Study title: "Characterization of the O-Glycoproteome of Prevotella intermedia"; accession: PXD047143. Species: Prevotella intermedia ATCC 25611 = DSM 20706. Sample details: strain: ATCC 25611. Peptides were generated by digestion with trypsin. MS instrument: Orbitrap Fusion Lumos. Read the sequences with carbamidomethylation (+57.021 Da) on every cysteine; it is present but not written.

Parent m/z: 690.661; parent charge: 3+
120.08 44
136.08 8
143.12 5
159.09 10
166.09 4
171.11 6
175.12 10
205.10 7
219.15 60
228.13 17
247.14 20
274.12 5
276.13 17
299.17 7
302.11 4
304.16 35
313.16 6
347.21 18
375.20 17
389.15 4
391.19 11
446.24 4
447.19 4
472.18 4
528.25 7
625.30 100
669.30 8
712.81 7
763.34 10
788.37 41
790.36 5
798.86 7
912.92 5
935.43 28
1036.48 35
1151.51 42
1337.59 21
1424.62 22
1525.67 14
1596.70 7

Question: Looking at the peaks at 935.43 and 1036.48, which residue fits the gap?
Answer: Spacing 101.05 -> threonine (T), residue mass 101.05.

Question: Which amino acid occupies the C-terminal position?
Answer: Arginine, symbol R.

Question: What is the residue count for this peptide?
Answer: Residues: 18.

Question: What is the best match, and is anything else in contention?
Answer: VFGAVATSWDTFYPHSER 99%

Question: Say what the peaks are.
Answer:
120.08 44 Imm-F
136.08 8 Imm-Y
143.12 5 internal-AV-CO
159.09 10 Imm-W
166.09 4 n/a
171.11 6 internal-AV
175.12 10 y1
205.10 7 internal-FG
219.15 60 a2
228.13 17 internal-GAV
247.14 20 b2
274.12 5 internal-SW
276.13 17 internal-FGA
299.17 7 internal-GAVA
302.11 4 internal-WD
304.16 35 b3
313.16 6 y5++
347.21 18 a4
375.20 17 b4
389.15 4 internal-SWD
391.19 11 y3
446.24 4 n/a
447.19 4 n/a
472.18 4 n/a
528.25 7 y4
625.30 100 y5
669.30 8 y10++
712.81 7 y11++
763.34 10 y12++
788.37 41 y6
790.36 5 n/a
798.86 7 y13++
912.92 5 n/a
935.43 28 y7
1036.48 35 y8
1151.51 42 y9
1337.59 21 y10
1424.62 22 y11
1525.67 14 y12
1596.70 7 y13

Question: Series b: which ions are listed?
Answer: b2, b3 and b4.